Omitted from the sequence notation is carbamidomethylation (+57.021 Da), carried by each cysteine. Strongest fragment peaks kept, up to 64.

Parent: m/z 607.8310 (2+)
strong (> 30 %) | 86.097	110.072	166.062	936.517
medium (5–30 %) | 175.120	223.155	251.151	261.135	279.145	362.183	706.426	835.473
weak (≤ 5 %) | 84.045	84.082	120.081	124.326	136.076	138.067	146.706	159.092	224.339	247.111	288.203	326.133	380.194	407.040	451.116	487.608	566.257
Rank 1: [+27.9949]-HITEGIFTIR
Certainty: high
Next best: none in contention
Mods: formylation on the N-terminus; Precursor mass error: +1.6 ppm; Protein match: Signal recognition particle 54 kDa protein (SMACR_05070, A0A8S8ZRL2); Position in protein: 320-329; Species: Sordaria macrospora; Stretches of unproven order: I6-T8
Fragment annotation: 166.062 = b1 | 110.072 = Imm-H | 936.517 = y8 | 86.097 = Imm-L/I | 279.145 = b2 | 251.151 = a2 | 175.120 = y1 | 706.426 = y6 | 362.183 = b3-18 | 261.135 = b2-18 | 835.473 = y7 | 138.067 = a1 | 120.081 = Imm-F | 84.045 = Imm-E-18 | 380.194 = b3 | 566.257 = b5 | 288.203 = y2

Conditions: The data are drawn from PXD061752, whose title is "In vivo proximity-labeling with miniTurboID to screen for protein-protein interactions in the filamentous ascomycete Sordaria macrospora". The origin of the sample is Sordaria macrospora. The proteins underwent trypsin digestion. Mass spectrometer used: Q Exactive HF. Where isotope peaks gave a fragment's charge, it was converted to its singly charged m/z.